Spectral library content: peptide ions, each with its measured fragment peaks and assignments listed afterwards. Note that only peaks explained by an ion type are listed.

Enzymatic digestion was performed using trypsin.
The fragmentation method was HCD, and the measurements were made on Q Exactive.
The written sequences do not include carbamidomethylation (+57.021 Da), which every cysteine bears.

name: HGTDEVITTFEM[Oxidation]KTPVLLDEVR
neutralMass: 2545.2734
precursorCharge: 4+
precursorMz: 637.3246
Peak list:
175.120	936 y1
195.089	240 b2
274.188	260 y2
403.227	277 y3
411.162	392 b4
518.255	608 y4
540.204	725 b5
611.274	341 a6
631.333	317 y5
639.271	990 b6
744.423	675 y6
940.554	999 y8
P(correct): 99%

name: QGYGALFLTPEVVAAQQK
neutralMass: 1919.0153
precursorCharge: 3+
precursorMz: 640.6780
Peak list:
136.076	718 immonium Y
171.113	140 internal-VA
186.087	138 b2
199.107	418 internal-TP
215.139	212 internal-LT
227.103	999 internal-PE
242.151	162 internal-GAL
258.144	159 y2-NH3
261.159	156 internal-LF
275.171	261 y2
326.171	501 internal-PEV
332.124	134 b3-NH3
362.205	133 internal-FLT
385.220	131 y3-H2O
386.202	250 y3-NH3
389.145	336 b4-NH3
403.228	163 y3
425.237	236 internal-PEVV
460.182	566 b5-NH3
474.265	678 y4
485.267	212 y9^2
496.274	241 internal-PEVVA
545.305	670 y5
572.282	310 b6-H2O
573.270	366 b6-NH3
590.297	186 b6
644.373	721 y6
709.367	178 a7
719.351	434 b7-H2O
720.345	230 b7-NH3
737.365	235 b7
743.443	543 y7
872.487	322 y8
969.536	768 y9
P(correct): 99%